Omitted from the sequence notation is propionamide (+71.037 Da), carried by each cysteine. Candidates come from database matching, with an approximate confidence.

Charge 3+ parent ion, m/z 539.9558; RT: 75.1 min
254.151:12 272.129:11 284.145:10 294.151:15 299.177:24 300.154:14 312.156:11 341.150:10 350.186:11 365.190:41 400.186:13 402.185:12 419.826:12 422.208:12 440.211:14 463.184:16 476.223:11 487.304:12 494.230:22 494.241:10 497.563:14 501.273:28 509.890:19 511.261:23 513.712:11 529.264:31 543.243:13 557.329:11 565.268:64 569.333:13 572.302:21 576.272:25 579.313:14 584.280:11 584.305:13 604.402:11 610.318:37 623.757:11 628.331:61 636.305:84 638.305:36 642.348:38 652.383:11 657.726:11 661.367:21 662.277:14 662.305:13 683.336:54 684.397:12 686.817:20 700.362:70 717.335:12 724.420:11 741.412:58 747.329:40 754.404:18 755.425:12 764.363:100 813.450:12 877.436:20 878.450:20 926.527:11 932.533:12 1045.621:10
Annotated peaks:
| m/z | ion |
|---|---|
| 294.151 | y2+ +M(ox)K |
| 365.190 | y3+ +A |
| 494.230 | y4+ +E |
| 565.268 | y5+ +A |
| 636.305 | y6+ +A |
| 764.363 | y7+ +Q |
| 877.436 | y8+ +I |
| 299.177 | b4+ |
| 628.331 | b7+ +VTE |
| 741.412 | b8+ +L |
| 476.223 | y4-H2O+ |
| 700.362 | y7-CH4SO+ |
| 747.329 | y7-NH3+ |
| 813.450 | y8-CH4SO+ |
| 610.318 | b7-H2O+ |
| 400.186 | internal QAAE |
Call: VAGAVTELIQAAEAM(ox)K
Chance of being right: 0.99
Modified residues: oxidation on M15
Elemental formula: C69H120N18O24S
Theoretical neutral mass: 1616.8444 Da
Share of listed intensity explained: 47%
Backbone bonds with an ion: 9 of 15
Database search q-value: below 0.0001
Protein match: Talin-2 (TLN2, Q9Y4G6)
Residues: 2277-2292
Order not shown by the fragments: V1-A4, V5-E7, M15-K16

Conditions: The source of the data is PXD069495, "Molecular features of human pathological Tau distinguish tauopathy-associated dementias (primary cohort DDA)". Organism of origin: Homo sapiens. Cleavage enzyme: trypsin. Data were collected on timsTOF Pro.